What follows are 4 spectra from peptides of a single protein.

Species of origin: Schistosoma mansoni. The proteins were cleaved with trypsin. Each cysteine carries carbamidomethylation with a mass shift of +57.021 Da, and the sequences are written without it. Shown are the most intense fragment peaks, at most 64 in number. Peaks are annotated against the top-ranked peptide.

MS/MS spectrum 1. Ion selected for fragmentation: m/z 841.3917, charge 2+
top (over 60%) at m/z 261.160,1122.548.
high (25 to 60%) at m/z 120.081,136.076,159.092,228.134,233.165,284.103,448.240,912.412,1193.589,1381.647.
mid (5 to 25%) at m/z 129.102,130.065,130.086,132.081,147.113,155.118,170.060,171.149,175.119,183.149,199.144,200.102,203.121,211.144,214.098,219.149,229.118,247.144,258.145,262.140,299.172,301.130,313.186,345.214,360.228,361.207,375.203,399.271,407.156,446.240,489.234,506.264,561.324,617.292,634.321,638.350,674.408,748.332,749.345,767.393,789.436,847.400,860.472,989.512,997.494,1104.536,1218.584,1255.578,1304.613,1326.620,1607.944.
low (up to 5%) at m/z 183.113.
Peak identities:
y1	147.11
y2	262.14
y3	361.21
y4	448.24
y5	561.32
y6	674.41
y7	789.44
y8	860.47
y9	989.51
y10	1104.54
y11	1218.58
y12	1381.65
b2	301.13
y1-18	129.10
y1-17	130.09
b2-17	284.10
Y immonium	136.08
W immonium	159.09
What it could be:
  WNYNDEADLLSVDK	very high, 99%
Probable co-eluting peptide: IFVQAPIYDQMVEK/2 at m/z 840.93, with b2 261.16, b3 360.23, y4 506.26, y5 634.32, y6 749.35, y7 912.41, y9 1122.55, y10 1193.59

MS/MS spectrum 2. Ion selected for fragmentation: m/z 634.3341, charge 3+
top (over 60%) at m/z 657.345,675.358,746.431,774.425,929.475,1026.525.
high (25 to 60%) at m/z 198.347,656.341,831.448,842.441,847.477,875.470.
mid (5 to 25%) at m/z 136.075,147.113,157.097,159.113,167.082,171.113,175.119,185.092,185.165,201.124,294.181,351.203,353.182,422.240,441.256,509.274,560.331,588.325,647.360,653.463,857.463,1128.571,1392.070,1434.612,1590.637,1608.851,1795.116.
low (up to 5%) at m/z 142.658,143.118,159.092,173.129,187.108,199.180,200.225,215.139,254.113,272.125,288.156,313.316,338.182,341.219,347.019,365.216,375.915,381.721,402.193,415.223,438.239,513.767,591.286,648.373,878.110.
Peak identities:
y1	147.11
y2	294.18
y3	351.20
y4	422.24
y5	509.27
y6	656.34
y8	842.44
y9	929.48
y10	1026.53
y10^2	513.77
y13^2	657.35
b4	441.26
b5	588.33
b6	675.36
b6^2	338.18
b7	774.43
b8	875.47
b8^2	438.24
b8-18	857.46
b11-18	1128.57
a5	560.33
a6	647.36
a7	746.43
a8	847.48
int. LG-28	143.12
int. PS-28	157.10
int. SV-28	159.11
int. PS-18	167.08
int. LG	171.11
int. VT-28	173.13
int. PS	185.09
int. SV	187.11
int. VT	201.12
int. PSS-18	254.11
int. PSS	272.13
int. SVT	288.16
What it could be:
  RNLGFSVTPSSVFSAGFK	very high, 99%

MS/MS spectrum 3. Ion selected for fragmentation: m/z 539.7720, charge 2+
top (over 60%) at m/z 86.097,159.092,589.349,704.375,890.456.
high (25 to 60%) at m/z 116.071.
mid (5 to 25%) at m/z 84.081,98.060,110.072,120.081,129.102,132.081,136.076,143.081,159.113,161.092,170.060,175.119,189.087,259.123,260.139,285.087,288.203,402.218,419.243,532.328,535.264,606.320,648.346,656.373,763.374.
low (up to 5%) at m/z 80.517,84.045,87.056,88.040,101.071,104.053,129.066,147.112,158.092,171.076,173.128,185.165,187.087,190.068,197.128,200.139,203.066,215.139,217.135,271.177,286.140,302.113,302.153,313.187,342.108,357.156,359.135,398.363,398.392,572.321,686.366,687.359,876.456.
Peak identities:
y1	175.12
y2	288.20
y3	419.24
y4	532.33
y5	589.35
y6	704.38
y7	890.46
b2	189.09
y1-17	158.09
y2-17	271.18
y3-17	402.22
y5-17	572.32
y6-18	686.37
b2-18	171.08
b3-18	357.16
a2	161.09
int. DGL	286.14
int. WD	302.11
int. GLM	302.15
int. WDG	359.14
L/I immonium	86.10
D immonium	88.04
M immonium	104.05
W immonium	159.09
What it could be:
  STWDGLMLR	very high, 99%

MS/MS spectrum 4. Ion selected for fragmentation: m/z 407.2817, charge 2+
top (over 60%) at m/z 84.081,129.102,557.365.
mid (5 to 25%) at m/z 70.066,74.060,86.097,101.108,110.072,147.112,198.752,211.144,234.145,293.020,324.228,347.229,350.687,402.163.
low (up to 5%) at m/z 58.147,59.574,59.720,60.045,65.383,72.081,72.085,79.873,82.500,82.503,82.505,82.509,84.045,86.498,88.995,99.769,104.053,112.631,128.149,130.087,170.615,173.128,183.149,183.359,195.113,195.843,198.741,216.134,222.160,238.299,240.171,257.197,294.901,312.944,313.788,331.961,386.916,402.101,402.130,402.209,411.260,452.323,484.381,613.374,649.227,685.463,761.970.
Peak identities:
y1	147.11
y2	234.15
y3	347.23
y5	557.37
y6	685.46
b2	257.20
y1-18	129.10
y1-17	130.09
y2-18	216.13
b2-17	240.17
a1	101.11
int. PII	324.23
int. PIIS	411.26
int. KPII	452.32
S immonium	60.05
P immonium	70.07
K-17 immonium	84.08
L/I immonium	86.10
What it could be:
  KKPIISK	very high, 99%

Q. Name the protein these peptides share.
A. Glucosidase II subunit alpha (G4M039).

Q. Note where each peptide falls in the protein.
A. KKPIISK (170-176), WNYNDEADLLSVDK (414-427), STWDGLMLR (594-602), RNLGFSVTPSSVFSAGFK (941-958).

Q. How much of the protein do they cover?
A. 48 of the 991 residues, or 5%.